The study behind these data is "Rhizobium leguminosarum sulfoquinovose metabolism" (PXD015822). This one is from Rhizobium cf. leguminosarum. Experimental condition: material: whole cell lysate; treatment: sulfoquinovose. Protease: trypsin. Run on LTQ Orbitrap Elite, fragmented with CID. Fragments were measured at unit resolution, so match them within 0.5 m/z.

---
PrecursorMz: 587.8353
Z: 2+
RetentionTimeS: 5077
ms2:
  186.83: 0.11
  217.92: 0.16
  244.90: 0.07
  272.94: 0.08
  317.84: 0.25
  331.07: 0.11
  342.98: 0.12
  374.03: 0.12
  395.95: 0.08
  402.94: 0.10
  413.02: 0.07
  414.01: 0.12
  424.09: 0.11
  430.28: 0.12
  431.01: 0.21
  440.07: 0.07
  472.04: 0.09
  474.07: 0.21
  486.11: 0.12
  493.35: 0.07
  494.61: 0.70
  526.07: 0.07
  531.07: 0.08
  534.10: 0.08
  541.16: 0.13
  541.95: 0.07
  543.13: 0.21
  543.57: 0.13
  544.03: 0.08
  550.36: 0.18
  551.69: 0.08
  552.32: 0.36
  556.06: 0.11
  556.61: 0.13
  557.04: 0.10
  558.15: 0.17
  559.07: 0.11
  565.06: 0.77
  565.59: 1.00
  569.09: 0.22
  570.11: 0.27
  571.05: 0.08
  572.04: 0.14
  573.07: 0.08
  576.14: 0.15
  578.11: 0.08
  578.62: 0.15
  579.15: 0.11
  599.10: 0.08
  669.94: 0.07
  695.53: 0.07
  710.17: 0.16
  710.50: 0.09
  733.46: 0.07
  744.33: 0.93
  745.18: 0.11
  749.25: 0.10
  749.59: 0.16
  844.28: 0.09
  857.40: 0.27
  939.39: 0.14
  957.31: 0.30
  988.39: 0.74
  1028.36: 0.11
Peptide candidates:
1) SVMIWQVLAK - 99%
Molecular formula: C55H91N13O13S
Theoretical neutral mass: 1173.6580 Da
Precursor mass error: -1.7 ppm
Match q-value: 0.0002
Observed mass: 1173.656 Da
Residues whose order the peaks leave open: S1-V2, Q6-V7
Assigned peaks:
  186.83 b2
  217.92 y2
  317.84 b3
  331.07 y3
  413.02 b4-H2O
  431.01 b4
  494.61 y8++
  541.16 y5-NH3
  558.15 y5
  578.62 prec-H2O++
  599.10 b5-H2O
  744.33 y6
  844.28 b7
  857.40 y7
  939.39 b8-H2O
  957.31 b8
  988.39 y8
  1028.36 b9